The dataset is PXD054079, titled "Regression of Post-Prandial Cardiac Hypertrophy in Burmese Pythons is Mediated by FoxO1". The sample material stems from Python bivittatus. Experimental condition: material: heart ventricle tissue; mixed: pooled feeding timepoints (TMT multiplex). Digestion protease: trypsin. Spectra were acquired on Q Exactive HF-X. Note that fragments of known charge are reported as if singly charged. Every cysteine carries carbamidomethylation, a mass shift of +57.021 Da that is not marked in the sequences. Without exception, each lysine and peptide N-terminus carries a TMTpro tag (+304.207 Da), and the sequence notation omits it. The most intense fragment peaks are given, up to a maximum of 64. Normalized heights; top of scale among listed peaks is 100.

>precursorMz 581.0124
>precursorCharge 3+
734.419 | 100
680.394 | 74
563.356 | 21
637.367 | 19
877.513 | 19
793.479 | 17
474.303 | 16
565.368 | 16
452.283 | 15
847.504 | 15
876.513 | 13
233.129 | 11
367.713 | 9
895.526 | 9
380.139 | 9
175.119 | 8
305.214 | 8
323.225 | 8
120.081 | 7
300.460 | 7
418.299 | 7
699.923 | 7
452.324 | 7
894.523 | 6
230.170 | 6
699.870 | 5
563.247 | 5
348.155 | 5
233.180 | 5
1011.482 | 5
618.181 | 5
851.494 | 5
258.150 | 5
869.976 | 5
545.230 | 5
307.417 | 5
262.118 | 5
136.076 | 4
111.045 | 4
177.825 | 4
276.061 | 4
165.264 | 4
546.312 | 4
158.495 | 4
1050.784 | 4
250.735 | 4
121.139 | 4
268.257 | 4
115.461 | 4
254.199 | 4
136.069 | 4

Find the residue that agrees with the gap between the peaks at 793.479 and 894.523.
Spacing 101.044 -> threonine (T), residue mass 101.048.

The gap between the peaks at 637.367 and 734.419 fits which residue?
Spacing 97.052 -> proline (P), residue mass 97.053.

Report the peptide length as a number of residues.
Number of residues: 12.

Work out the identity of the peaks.
y1+ (175.119) | y4+ (474.303) | y5+ (637.367) | y6+ (734.419) | y6++ (367.713) | y7+ (847.504) | b1+ (452.283) | b2+ (565.368) | b3+ (680.394) | b4+ (793.479) | b5+ (894.523) | b5-H2O+ (876.513) | internal-PYS (348.155) | F immonium (120.081) | Y immonium (136.076) | intact tag (305.214)

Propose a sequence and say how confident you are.
FLDLTLPYSVIR (99%)

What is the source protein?
Alpha-2-macroglobulin-like protein 1 (LOC103063139, A0A9F5J6T7), residues 792 to 803 (other genes whose proteins hold it: 1).

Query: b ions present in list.
b1, b2, b3, b4 and b5.

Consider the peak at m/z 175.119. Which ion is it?
The peak at m/z 175.119 is assigned to y1+, which represents the last residue (R), charge 1+.